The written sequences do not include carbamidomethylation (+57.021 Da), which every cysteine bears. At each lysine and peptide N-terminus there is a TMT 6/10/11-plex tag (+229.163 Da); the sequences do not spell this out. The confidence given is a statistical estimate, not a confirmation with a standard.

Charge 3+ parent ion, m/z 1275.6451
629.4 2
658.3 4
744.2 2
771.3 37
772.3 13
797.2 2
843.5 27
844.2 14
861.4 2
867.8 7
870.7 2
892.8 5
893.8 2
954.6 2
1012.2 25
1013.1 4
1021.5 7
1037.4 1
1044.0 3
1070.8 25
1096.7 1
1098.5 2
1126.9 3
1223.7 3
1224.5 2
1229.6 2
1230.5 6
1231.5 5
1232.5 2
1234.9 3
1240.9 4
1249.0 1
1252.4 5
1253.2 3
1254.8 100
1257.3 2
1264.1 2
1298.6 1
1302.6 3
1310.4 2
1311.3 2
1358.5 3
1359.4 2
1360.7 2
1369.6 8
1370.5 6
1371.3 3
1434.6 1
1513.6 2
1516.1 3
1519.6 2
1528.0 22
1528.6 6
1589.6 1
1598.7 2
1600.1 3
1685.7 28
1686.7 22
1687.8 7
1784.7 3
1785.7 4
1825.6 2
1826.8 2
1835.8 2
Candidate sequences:
1) EEAVIPPATDTGETVETAVPTEGAPVEEAEAEK (good, 90%)
PTMs: only the fixed ones | Theoretical neutral mass: 3823.9145 Da | Bond coverage: 7 of 32 | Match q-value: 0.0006 | Measured neutral mass: 3823.913 Da
Peak annotations: 771.3: b5, 1685.7: y14, 843.5: y14^2+, 1070.8: b19^2+, 1012.2: b18-18^2+ or b18-17^2+, 1686.7: y14 M+1, 1528.0: y28^2+, 772.3: b5 M+1, 1230.5: y9, 1231.5: y9 M+1, 892.8: y15^2+, 1252.4: b10, 658.3: b4, 1785.7: y15 M+1, 1358.5: y11, 1784.7: y15, 1359.4: y11 M+1

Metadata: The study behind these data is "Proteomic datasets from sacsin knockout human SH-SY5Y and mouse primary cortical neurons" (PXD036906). Sample organism: Mus musculus. Cleavage enzyme: trypsin. Precursor fragmentation: CID. Fragments were measured at unit resolution, so match them within 0.5 m/z.